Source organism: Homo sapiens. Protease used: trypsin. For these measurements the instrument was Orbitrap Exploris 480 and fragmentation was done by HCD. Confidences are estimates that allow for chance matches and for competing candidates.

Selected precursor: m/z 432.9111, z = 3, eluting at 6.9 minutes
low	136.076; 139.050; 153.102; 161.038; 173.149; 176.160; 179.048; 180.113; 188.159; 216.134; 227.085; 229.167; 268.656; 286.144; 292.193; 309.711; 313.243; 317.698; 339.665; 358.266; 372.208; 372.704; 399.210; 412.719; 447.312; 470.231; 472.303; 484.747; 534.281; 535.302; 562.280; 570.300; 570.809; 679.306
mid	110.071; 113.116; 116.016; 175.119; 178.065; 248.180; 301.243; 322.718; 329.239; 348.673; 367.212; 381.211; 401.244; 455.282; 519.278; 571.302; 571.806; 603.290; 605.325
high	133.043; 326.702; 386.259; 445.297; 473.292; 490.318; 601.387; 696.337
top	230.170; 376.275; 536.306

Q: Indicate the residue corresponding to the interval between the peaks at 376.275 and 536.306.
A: Peak-to-peak difference 160.031; matches cysteine (C) with carbamidomethylation, residue mass 160.031.

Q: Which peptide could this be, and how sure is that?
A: VGSK[TMT6plex]C[Carbamidomethyl]C[Carbamidomethyl]K[TMT6plex] (confidence 0.85)

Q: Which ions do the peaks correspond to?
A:
immonium C(cam)	133.04
a3	216.13
whole tag	230.17
y2^2	268.66
b4-H2O^2	292.19
y3^2	348.67
y1-H2O	358.27
b5-H2O^2	372.21
y1	376.28
b5^2	381.21
y2-NH3	519.28
y2	536.31
b4	601.39
internal-SK[TMT6plex]C[Carbamidomethyl]	605.33
y3-NH3	679.31
y3	696.34